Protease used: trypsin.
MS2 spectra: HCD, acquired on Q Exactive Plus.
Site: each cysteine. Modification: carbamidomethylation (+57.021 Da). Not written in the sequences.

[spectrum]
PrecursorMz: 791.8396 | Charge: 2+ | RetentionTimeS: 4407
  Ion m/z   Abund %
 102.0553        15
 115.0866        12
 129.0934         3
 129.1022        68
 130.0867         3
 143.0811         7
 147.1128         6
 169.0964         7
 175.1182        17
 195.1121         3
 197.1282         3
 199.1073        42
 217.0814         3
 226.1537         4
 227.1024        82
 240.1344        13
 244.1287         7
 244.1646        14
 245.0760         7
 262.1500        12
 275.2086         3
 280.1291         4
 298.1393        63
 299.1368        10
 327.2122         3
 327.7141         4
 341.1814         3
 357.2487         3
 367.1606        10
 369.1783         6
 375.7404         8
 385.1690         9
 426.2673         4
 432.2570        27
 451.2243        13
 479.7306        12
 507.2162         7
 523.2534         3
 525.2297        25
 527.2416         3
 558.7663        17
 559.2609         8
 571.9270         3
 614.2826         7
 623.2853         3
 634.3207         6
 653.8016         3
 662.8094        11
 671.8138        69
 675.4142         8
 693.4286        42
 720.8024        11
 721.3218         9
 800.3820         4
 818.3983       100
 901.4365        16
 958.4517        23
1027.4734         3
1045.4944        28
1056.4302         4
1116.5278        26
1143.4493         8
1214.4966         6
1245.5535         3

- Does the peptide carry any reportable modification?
  Yes. To be listed: phosphorylation on T8.

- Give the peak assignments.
  - E immonium, 102.0553
- a2, 115.0866
- b2, 143.0811
- int(AP), 169.0964
- y1, 175.1182
- int(PE-CO), 199.1073
- int(PE), 227.1024
- b3, 240.1344
- y2, 262.1500
- int(APE-H2O), 280.1291
- int(APE), 298.1393
- a4, 341.1814
- b4, 369.1783
- int(PEAS), 385.1690
- y4, 432.2570
- y9-H3PO4^2, 451.2243
- y10-H3PO4^2, 479.7306
- y11-H3PO4^2, 523.2534
- b6, 527.2416
- y12-H3PO4^2, 558.7663
- y13-H3PO4^2, 623.2853
- y6, 634.3207
- y14-H3PO4^2, 671.8138
- y14^2, 720.8024
- y8-H2O, 800.3820
- y8, 818.3983
- y9-H3PO4, 901.4365
- y10-H3PO4, 958.4517
- y11-H3PO4, 1045.4944
- y10, 1056.4302
- y12-H3PO4, 1116.5278
- y11, 1143.4493
- y12, 1214.4966
- y13-H3PO4, 1245.5535

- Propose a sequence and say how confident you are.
  AAPEASGT(ph)PSSDAVSR (prob. 0.99)

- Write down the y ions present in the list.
  y1, y2, y4, y6, y8, y10, y11, y12 and y14.

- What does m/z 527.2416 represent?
  It is b6 at m/z 527.2416: the first 6 residues (AAPEAS), charge 1+.

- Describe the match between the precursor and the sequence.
  The m/z calculates to 791.8409, so the error is -1.6 ppm.

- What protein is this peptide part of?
  Coronin-1A (CORO1A, P31146), residues 417 to 432.